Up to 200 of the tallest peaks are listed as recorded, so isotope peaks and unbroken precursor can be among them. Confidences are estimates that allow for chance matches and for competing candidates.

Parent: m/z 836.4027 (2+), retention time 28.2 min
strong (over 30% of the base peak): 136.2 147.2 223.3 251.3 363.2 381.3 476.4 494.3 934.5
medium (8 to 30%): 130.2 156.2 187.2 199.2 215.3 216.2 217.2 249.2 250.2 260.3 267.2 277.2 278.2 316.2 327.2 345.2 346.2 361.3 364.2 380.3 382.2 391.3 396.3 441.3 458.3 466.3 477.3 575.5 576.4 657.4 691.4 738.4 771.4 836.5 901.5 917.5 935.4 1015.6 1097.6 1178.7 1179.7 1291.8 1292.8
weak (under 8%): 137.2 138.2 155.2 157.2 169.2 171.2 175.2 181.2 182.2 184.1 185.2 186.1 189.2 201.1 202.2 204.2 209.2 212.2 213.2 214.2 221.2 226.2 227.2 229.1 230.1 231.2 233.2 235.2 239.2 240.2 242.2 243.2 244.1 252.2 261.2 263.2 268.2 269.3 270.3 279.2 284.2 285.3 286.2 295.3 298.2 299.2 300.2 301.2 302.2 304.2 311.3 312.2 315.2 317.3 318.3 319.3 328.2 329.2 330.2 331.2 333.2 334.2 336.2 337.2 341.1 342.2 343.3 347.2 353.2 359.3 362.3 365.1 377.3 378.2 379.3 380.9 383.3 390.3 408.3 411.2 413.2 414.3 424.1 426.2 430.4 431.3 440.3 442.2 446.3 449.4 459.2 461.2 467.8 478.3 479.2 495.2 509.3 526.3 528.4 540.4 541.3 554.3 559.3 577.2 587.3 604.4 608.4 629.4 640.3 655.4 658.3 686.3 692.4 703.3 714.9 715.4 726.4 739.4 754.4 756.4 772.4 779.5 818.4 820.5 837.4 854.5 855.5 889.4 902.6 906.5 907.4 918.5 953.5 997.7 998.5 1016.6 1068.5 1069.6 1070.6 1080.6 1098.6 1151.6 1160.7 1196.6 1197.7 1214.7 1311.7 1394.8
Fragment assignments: 130.2 -> y1-NH3 | 136.2 -> Y immonium | 147.2 -> y1 | 216.2 -> a2 | 226.2 -> b2-H2O | 242.2 -> y2-H2O | 244.1 -> b2 | 260.3 -> y2 | 353.2 -> a3 | 361.3 -> y3 | 362.3 -> y3 13C | 363.2 -> b3-H2O | 381.3 -> b3 | 382.2 -> b3 13C | 458.3 -> y4-H2O | 466.3 -> a4 | 476.4 -> y4 | 494.3 -> b4 | 495.2 -> b4 13C | 575.5 -> y5 | 576.4 -> y5 13C | 629.4 -> a5 | 640.3 -> b5-NH3 | 657.4 -> b5 | 658.3 -> b5 13C | 738.4 -> y6 | 739.4 -> y6 13C | 754.4 -> b6-NH3 | 771.4 -> b6 | 772.4 -> b6 13C | 901.5 -> y7 | 902.6 -> y7 13C | 917.5 -> b7-NH3 | 918.5 -> b7-NH3 13C | 934.5 -> b7 | 935.4 -> b7 13C | 1015.6 -> y8 | 1016.6 -> y8 13C | 1097.6 -> b8 | 1098.6 -> b8 13C | 1160.7 -> y9-H2O | 1178.7 -> y9 | 1179.7 -> y9 13C | 1196.6 -> b9 | 1197.7 -> b9 13C | 1291.8 -> y10 | 1292.8 -> y10 13C | 1311.7 -> b10
Best candidate: NEHLYNYYVDTIK (0.99)
Mods: none
Chemical formula: C77H110N18O24
Monoisotopic mass: 1670.7940 Da
Error: -1.9 ppm
Intensity explained: 46%
Backbone bonds with an ion: 11 of 12
Observed mass: 1670.791 Da

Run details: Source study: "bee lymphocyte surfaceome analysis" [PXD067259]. The biological source of the sample is Apis mellifera. The sample: material: hemocytes; extract: cell-surface tryptic shaving peptides. Enzymatic digestion was performed using trypsin. Setup: Orbitrap Exploris 240, HCD. Fragment m/z values are accurate only to about 0.5.